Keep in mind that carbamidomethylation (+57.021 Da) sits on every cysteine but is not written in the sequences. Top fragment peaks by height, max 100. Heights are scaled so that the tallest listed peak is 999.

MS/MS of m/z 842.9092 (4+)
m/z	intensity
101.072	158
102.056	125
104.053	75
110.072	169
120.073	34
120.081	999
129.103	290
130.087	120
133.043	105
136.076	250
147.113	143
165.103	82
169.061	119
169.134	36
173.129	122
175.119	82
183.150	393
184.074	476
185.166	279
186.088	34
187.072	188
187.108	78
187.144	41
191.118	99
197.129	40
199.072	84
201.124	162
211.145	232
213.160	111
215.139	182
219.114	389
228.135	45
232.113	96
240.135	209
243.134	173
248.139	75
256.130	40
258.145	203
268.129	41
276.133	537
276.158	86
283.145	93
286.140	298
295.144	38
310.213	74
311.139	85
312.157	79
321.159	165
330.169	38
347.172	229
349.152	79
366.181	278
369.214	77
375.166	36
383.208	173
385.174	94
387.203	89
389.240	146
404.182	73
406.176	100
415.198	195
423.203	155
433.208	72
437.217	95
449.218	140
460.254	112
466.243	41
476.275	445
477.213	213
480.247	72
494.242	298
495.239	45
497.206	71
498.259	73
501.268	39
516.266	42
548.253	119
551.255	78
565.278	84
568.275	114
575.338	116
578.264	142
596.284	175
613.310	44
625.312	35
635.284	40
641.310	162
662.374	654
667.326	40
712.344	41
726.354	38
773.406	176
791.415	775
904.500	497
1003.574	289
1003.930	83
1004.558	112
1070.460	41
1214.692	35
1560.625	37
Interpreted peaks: imm Q (101.07); a1 (102.06); imm M (104.05); imm H (110.07); imm F (120.08); y1-18 (129.10); y1-17 (130.09); imm C(cam) (133.04); imm Y (136.08); y1 (147.11); b2-18 (169.06); internal SL-28 (173.13); internal PI-28 (183.15); internal IV-28 (185.17); internal GQ (186.09); b2 (187.07); internal SV (187.11); internal SL (201.12); internal PI (211.15); internal IV (213.16); internal EI-28 (215.14); internal EI (243.13); a3 (258.15); b3-18 (268.13); y2 (276.16); internal FY-28 (283.15); b3 (286.14); internal PIV (310.21); internal FY (311.14); internal SEI-18 (312.16); internal SEI (330.17); internal YGQ (349.15); y7-18(2+) (387.20); y3 (389.24); b4-18 (415.20); b4 (433.21); y4 (476.28); y5 (575.34); b5-18 (578.26); b6-18 (635.28); y6 (662.37); y7-18 (773.41); y7 (791.42); y8 (904.50); y9 (1003.57); b18-18(2+) (1003.93)
Best candidate: EGVFYGQCSEICGILHSSMPIVIESVSLEK
How sure: 0.90
Modifications: only the fixed ones
Molecular formula: C147H234N36O48S3
Intensity explained: 60%
Backbone bonds with an ion: 12 of 29
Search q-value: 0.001
Species: Neurospora crassa
Order not shown by the fragments: E1-G2, Y5-I21

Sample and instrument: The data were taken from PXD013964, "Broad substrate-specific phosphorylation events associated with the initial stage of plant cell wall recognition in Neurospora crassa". The analysed material came from Neurospora crassa. Protease for the digest: trypsin. The mass spectrometer was Q Exactive.